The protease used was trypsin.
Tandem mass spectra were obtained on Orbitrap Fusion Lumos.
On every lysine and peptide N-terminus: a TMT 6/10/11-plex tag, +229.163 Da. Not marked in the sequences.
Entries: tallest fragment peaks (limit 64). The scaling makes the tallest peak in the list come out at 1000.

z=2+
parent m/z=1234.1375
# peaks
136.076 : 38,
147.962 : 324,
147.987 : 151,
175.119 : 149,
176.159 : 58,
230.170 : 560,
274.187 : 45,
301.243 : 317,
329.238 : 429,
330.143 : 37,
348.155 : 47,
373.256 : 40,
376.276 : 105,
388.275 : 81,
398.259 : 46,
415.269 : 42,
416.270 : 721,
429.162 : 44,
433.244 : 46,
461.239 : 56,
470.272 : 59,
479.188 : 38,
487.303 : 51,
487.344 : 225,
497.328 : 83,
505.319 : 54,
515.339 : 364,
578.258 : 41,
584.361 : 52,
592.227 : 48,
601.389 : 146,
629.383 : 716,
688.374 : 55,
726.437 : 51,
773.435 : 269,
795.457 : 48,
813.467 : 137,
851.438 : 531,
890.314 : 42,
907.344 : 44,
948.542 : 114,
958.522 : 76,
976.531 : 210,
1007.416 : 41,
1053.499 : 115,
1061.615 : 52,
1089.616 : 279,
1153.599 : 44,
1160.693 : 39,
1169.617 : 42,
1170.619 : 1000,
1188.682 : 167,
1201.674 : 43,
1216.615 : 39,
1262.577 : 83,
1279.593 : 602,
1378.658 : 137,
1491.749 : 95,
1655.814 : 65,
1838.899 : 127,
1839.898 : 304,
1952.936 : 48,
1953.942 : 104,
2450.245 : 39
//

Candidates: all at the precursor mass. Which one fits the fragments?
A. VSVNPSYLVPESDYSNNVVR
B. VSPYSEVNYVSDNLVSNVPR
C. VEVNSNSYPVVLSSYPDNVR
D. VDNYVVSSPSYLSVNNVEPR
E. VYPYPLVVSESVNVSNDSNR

A, namely VSVNPSYLVPESDYSNNVVR.

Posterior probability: 99%
Ion assignments:
  416.270 b2
  629.383 b4
  1279.593 y11
  230.170 cleaved tag
  851.438 y7
  329.238 b1
  515.339 b3
  301.243 a1
  1089.616 b8
  487.344 a3
  976.531 b7
  1188.682 b9
  175.119 y1
  601.389 a4
  1378.658 y12
  813.467 b6
  1838.899 y16
  1053.499 y9
  948.542 a7
  1953.942 y17 isotope
  1491.749 y13
  1262.577 y11-17
  497.328 b3-18
  388.275 a2
  958.522 b7-18
  470.272 y4-17
  461.239 PSYL internal
  688.374 y6
  1061.615 a8
  487.303 y4
  726.437 b5
  795.457 b6-18
  592.227 PESDY internal
  1952.936 y17
  348.155 PSY internal
  398.259 b2-18
  274.187 y2
  429.162 PESD internal
  373.256 y3
  1160.693 a9
  136.076 Imm-Y
  479.188 YSNN internal
  330.143 PSY-18 internal